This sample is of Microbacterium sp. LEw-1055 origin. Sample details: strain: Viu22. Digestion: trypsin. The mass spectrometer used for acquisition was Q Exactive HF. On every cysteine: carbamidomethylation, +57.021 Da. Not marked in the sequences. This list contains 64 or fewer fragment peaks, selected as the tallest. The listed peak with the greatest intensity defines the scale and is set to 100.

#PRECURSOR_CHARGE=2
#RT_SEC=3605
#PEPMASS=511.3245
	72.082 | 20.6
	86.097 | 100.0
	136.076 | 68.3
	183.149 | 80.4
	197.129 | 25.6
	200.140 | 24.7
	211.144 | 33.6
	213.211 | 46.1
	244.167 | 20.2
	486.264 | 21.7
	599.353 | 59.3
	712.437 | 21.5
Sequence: VPIIIGGAGPK
Posterior probability: 99%
Competing matches: nothing close
Molecular formula: C48H84N12O12
Theoretical neutral mass: 1020.6332 Da
Mass error: +1.3 ppm
Bonds covered: 5 of 10
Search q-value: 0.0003
Order not shown by the fragments: V1-P2, G6-G9, P10-K11
Fragment annotation: 72.08 is V immonium, 86.10 is L/I immonium, 183.15 is PI-CO internal, 197.13 is b2, 211.14 is PI internal, 244.17 is y2, 486.26 is y6, 599.35 is y7, 712.44 is y8